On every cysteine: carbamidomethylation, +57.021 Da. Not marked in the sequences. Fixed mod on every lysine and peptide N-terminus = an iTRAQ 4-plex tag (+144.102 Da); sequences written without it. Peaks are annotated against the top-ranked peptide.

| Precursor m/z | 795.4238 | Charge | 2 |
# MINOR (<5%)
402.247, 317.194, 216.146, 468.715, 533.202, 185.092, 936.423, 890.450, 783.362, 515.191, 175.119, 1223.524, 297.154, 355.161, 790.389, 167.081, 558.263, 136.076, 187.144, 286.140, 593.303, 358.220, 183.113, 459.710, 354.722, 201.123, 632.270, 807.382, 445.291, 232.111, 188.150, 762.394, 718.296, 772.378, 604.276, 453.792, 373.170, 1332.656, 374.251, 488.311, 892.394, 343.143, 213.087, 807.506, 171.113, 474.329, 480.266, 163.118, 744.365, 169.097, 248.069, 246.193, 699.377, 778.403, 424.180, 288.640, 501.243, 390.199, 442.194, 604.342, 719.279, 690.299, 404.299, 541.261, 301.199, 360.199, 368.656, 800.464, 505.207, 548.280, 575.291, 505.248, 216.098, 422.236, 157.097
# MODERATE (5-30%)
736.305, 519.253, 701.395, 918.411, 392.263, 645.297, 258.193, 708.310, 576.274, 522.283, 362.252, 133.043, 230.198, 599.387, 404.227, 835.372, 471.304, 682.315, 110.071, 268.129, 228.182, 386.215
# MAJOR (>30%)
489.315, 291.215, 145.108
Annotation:
| m/z | ion |
|---|---|
| 133.043 | immonium C(cam) |
| 145.108 | cleaved tag |
| 230.198 | a1 |
| 258.193 | b1 |
| 268.129 | int. PST-H2O |
| 286.140 | int. PST |
| 291.215 | y1 |
| 373.170 | int. PSTS |
| 374.251 | y2-H2O |
| 392.263 | y2 |
| 471.304 | y3-H2O |
| 489.315 | y3 |
| 533.202 | int. PSTSC |
| 604.342 | y4 |
| 632.270 | int. PSTSCV |
| 701.395 | y5 |
| 762.394 | a6 |
| 772.378 | b6-H2O |
| 790.389 | b6 |
| 800.464 | y6 |
| 1332.656 | y11 |
Candidate peptides: {"LPSTSCVPDPTK": "99%"}
Mods: only the fixed ones; Formula: C63[13C]6H116N16[15N]2O22S; Theoretical neutral mass: 1588.8374 Da; Precursor mass error: -2.8 ppm; Matched intensity: 46%; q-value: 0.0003; Protein: Axonemal dynein light intermediate polypeptide 1 (Dnali1, Q8BVN8); Taxon: Mus musculus

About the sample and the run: Sample from Mus musculus. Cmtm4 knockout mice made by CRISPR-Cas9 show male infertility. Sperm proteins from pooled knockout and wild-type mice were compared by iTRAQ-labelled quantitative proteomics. Sample conditions: material: sperm; itraq mix: Cmtm4 knockout and wild type. Proteins were cut into peptides with trypsin. Spectra from Q Exactive.